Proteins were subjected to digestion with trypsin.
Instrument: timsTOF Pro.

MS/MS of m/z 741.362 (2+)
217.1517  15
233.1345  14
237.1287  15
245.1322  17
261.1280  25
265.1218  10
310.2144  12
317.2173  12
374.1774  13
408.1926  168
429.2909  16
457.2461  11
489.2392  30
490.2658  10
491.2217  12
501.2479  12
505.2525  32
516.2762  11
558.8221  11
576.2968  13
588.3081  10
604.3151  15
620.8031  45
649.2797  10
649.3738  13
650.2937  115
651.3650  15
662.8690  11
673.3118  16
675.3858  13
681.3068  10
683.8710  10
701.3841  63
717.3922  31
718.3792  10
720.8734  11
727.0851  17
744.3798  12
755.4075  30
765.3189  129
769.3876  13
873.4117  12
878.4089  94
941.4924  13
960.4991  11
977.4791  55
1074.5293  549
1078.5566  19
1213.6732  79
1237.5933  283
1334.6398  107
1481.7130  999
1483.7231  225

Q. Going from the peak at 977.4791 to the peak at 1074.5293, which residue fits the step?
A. The spacing comes out at 97.0502. That corresponds to proline (P), residue mass 97.0528.

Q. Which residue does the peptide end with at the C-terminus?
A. The residue is arginine (R).

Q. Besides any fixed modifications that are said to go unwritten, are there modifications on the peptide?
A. Yes, it bears carbamidomethylation on C8.

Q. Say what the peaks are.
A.
1481.7130,p
1074.5293,y9
1237.5933,y10
408.1926,b3
765.3189,y6
650.2937,y5
1334.6398,y11
878.4089,y7
977.4791,y8
505.2525,b4
717.3922,b6
489.2392,y8^2
245.1322,b2
604.3151,b5
310.2144,internal PVL
457.2461,internal PYPV
490.2658,y4

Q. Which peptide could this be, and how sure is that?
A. FPYPVLDC[+57.0215]SVER [0.99]

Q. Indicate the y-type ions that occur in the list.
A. y4, y5, y6, y7, y8, y9, y10 and y11.